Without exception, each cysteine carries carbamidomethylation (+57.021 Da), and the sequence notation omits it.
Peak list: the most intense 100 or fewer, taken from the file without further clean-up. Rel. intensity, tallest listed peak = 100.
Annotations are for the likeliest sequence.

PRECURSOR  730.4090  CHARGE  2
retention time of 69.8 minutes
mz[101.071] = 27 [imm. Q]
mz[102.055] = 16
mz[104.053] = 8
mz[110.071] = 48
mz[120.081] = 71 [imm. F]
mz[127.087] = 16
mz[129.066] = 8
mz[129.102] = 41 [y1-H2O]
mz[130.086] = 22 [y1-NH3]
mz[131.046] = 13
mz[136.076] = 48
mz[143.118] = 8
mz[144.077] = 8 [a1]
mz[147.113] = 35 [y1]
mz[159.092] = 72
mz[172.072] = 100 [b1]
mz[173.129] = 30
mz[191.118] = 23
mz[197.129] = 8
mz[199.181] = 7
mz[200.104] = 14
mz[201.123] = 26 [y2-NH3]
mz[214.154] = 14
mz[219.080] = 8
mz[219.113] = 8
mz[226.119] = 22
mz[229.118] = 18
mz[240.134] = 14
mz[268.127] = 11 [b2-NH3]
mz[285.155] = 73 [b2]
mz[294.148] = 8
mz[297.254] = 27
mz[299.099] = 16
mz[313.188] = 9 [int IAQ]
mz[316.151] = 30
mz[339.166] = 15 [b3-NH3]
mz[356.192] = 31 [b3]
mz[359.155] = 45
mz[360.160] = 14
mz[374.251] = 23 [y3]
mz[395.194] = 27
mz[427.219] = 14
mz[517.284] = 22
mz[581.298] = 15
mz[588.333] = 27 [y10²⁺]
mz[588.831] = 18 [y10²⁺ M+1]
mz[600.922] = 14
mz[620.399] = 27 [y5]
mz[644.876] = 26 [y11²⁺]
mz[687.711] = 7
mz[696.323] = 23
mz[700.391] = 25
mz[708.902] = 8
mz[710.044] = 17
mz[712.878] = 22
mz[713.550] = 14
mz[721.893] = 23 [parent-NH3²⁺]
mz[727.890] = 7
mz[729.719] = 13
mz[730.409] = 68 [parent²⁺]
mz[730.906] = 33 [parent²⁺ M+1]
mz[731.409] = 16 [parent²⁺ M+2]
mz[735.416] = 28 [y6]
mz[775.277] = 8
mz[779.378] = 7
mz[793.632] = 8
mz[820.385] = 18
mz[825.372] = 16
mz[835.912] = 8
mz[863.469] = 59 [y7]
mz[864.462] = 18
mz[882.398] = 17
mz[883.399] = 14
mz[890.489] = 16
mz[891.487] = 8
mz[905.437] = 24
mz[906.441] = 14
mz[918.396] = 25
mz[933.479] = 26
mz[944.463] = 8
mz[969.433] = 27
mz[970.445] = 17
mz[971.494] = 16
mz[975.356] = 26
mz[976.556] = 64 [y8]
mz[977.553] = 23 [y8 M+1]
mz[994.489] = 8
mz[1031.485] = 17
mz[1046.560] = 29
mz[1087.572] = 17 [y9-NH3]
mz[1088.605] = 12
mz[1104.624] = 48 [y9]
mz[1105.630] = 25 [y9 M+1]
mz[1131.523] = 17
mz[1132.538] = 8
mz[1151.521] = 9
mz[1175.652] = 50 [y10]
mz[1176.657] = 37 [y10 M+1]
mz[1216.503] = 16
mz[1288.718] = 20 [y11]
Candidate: (carb)-QIAQLQDFVRAK
Chance of being right: 99%
Competing matches: nothing close
Elemental formula: C64H106N20O19
Calculated mass: 1458.7943 Da
Intensity explained: 48%
Bond coverage: 9 of 11
From protein: Syntaxin-5 (STX5, Q13190)
Taxon: Homo sapiens
Measured neutral mass: 1458.803 Da
Residues the ladder does not order: F8-V9, R10-A11

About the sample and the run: Organism of origin: Homo sapiens. Sample details: strain: U2OS; treatment: hydroxyurea; time: 24 h; extract: His10-SUMO-2 conjugate purification (denaturing). Proteolytic enzyme: trypsin. Fragmentation: HCD.